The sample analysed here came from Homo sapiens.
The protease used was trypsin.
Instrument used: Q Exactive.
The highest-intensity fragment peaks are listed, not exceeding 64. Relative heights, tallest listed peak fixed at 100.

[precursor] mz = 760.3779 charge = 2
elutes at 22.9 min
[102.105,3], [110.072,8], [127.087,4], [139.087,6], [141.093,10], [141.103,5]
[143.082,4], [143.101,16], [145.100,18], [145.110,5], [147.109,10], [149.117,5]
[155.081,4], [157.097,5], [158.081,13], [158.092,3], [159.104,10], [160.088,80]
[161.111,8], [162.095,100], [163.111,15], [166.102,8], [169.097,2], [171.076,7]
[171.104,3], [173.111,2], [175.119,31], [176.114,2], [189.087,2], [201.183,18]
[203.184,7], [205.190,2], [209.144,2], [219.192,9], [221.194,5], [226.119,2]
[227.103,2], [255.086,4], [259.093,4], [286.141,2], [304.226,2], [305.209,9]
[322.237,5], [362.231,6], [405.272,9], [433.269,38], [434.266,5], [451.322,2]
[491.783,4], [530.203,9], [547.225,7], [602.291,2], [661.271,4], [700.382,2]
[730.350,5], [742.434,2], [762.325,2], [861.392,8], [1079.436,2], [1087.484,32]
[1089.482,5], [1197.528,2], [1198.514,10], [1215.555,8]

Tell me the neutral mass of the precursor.
The expression (m/z − 1.00728) × 2 evaluates to 1518.741 Da.

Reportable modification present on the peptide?
Yes, specifically an iTRAQ 8-plex tag on the N-terminus and carbamidomethylation on C8.

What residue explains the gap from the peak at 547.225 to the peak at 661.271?
The two peaks differ by 114.046; this matches asparagine (N), residue mass 114.043.

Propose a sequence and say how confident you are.
- (itraq8)-QPEVTNPC(cam)DR 0.99

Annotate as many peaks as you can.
[(158.092, "y1-NH3"), (175.119, "y1"), (405.272, "a1"), (433.269, "b1"), (530.203, "y4-NH3"), (547.225, "y4"), (661.271, "y5"), (762.325, "y6"), (861.392, "y7"), (1087.484, "y9")]

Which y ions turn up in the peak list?
y1, y4, y5, y6, y7 and y9.

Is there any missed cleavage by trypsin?
Zero.

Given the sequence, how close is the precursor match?
Against the calculated m/z of 760.3774, the error is +0.6 ppm.